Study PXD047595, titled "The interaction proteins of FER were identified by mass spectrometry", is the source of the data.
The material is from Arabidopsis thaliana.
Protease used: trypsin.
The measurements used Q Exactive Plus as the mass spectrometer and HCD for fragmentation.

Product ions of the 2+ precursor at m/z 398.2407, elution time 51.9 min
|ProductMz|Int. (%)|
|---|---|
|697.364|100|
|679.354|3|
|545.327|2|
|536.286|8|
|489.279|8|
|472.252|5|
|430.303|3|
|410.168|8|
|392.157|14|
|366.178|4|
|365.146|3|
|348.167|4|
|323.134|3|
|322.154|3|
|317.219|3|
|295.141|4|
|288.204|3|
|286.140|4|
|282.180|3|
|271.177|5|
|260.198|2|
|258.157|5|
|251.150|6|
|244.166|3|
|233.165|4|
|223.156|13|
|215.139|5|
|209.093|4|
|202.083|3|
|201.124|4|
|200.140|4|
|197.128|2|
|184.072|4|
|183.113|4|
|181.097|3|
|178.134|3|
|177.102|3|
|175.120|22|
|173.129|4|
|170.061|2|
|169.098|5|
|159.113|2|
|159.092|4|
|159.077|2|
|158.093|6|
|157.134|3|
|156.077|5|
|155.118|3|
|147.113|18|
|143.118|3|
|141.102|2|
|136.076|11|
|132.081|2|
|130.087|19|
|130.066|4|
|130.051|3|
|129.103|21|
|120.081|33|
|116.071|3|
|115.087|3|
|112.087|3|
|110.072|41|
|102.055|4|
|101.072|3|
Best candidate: LHDLVAK
Chance of being right: 0.60
Lower-ranked matches: none found
Marked peaks: imm H (110.072), y1-H2O (129.103), y1-NH3 (130.087), y1 (147.113), y2-H2O (200.140), y2-NH3 (201.124), a2 (223.156), b2 (251.150), y3 (317.219), b3-H2O (348.167), b3 (366.178), y4 (430.303), y5 (545.327)